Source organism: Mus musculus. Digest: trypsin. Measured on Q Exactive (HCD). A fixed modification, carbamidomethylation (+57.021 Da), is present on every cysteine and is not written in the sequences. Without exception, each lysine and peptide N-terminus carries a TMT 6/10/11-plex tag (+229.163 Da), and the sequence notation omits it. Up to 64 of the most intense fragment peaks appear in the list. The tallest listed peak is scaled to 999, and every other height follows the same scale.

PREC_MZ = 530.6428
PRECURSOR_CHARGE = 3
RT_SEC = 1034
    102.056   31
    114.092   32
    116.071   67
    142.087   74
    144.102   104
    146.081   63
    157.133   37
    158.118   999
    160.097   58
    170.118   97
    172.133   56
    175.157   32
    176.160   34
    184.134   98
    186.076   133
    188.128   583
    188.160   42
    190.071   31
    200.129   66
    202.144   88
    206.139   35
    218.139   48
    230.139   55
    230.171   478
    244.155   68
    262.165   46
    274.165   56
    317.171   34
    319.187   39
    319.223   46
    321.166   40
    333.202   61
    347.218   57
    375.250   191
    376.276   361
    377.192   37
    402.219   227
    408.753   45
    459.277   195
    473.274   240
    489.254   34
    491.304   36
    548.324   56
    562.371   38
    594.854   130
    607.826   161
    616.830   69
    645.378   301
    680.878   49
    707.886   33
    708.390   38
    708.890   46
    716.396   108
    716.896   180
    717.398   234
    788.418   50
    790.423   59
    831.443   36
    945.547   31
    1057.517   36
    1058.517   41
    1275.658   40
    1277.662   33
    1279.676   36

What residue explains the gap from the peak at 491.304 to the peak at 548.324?
The match is glycine (G): gap 57.020, residue mass 57.021.

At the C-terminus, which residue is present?
K, lysine.

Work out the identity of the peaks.
- y1+ +K, 376.28
- y2+ +D, 491.30
- y3+ +G, 548.32
- y4+ +P, 645.38
- y6+ +GE, 831.44
- y7++ +K, 594.85
- b2+ +GD, 402.22
- b4++ +KG, 408.75
- b5+ +E, 945.55
- b5++, 473.27
- b8++ +PGD, 607.83
- Imm-E, 102.06
- intact tag, 230.17

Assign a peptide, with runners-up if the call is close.
GDKGEPGDK 0.99

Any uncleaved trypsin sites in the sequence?
Cleavage did not occur after K3; the total is 1.

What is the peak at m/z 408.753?
The peak at m/z 408.753 is b4++: the first 4 residues (GDKG), charge 2+.